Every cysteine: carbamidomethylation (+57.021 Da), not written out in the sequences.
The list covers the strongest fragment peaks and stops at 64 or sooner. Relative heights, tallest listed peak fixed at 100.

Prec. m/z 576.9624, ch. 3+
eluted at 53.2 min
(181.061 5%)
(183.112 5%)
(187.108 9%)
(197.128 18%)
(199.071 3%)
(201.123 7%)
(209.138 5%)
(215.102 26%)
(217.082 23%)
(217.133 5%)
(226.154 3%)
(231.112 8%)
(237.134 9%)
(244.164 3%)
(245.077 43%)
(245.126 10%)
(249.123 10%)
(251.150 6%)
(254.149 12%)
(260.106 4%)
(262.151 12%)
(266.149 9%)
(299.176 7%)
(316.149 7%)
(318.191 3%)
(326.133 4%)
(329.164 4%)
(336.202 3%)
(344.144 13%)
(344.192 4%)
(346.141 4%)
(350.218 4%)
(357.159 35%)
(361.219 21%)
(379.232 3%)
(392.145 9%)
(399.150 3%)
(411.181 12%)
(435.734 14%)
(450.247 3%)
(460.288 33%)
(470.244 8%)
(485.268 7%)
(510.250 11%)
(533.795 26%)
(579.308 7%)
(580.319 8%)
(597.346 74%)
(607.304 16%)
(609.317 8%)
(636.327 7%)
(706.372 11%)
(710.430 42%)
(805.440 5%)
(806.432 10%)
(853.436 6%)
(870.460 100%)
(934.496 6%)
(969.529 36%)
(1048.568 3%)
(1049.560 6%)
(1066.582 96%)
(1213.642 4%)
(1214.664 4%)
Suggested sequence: ATVDEFPVCIHVVSR
Probability correct: 99%
Theoretical neutral mass: 1727.8665 Da; Error: -0.6 ppm; Explained intensity: 88%; Bond coverage: 9 of 14; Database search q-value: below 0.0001; Source protein: Putative 60S ribosomal protein L10 (LMXM_04_0750, E9AK58); Protein's organism: Leishmania mexicana; Observed mass: 1727.865 Da
Annotated peaks: 183.112: int TV-H2O | 187.108: int VS | 197.128: int PV | 201.123: int TV | 209.138: int HV-CO | 215.102: int VD | 217.082: int DE-CO | 237.134: int HV | 244.164: a3 | 245.077: int DE | 245.126: y2-NH3 | 251.150: int IH | 254.149: b3-H2O | 260.106: int VC | 262.151: y2 | 299.176: y5²⁺ | 316.149: int TVD | 326.133: int VDE-H2O | 336.202: int HVV | 344.144: int VDE | 344.192: y3-NH3 | 350.218: int IHV | 357.159: int PVC | 361.219: y3 | 392.145: int DEF | 411.181: int CIH | 435.734: y7²⁺ | 460.288: y4 | 470.244: int PVCI | 485.268: y8²⁺ | 510.250: int VCIH | 533.795: y9²⁺ | 580.319: y5-NH3 | 597.346: y5 | 607.304: int PVCIH | 706.372: int PVCIHV | 710.430: y6 | 853.436: y7-NH3 | 870.460: y7 | 969.529: y8 | 1048.568: y9-H2O | 1049.560: y9-NH3 | 1066.582: y9 | 1213.642: y10

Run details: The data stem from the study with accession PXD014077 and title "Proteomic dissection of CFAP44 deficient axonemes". Source organism: Leishmania mexicana MHOM/GT/2001/U1103. Sample conditions: strain: MHOM/GT/2001/U1103 Cas9 T7; material: flagellar skeletons (axonemes) of promastigotes; genotype: parental (Cas9 T7); extract: detergent- and salt-insoluble flagellar skeleton fraction. Digest: trypsin. Acquisition details: instrument Q Exactive, fragmentation HCD.